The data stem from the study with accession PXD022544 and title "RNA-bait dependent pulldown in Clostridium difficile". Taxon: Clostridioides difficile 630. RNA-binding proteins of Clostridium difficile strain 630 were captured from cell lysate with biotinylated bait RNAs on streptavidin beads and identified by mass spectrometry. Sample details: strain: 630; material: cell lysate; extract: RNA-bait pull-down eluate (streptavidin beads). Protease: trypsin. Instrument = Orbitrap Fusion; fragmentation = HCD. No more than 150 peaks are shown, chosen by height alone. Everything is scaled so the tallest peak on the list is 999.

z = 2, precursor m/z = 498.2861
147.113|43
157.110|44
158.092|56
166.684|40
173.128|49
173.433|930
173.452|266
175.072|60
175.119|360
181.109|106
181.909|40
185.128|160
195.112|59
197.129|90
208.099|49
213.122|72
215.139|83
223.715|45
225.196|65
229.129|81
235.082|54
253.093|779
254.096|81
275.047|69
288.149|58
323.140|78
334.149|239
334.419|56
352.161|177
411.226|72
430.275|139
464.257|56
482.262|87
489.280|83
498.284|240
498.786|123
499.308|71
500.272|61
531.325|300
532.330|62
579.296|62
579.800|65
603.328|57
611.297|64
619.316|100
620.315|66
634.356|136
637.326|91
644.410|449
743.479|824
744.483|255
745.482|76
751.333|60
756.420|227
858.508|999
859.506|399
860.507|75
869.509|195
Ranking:
* HDVLTAIAR	very strong, 99%
Modified residues: none
Elemental formula: C43H74N14O13
Backbone bonds with an ion: 7 of 8
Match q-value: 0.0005
Protein: Iron-dependent hydrogenase (CD630_08930, Q18A87)
Order not fixed by the main ion series: I7-A8
Labelled peaks:
y1 175.119
y4 430.275
y5 531.325
y6 644.410
y7 743.479
y8 858.508
b2 253.093
b3 352.161
b6 637.326
b8(2+) 411.226
y1-18 157.110
y1-17 158.092
y2-17 229.129
b2-18 235.082
b3-18 334.149
b6-18 619.316
parent-18(2+) 489.280
parent(2+) 498.284
int AI 185.128
int LT-18 197.129
int LT 215.139
b2+i 254.096
parent(2+)+i 498.786
y5+i 532.330
b6-18+i 620.315
y7+i 744.483
y7+2i 745.482
y8+i 859.506
y8+2i 860.507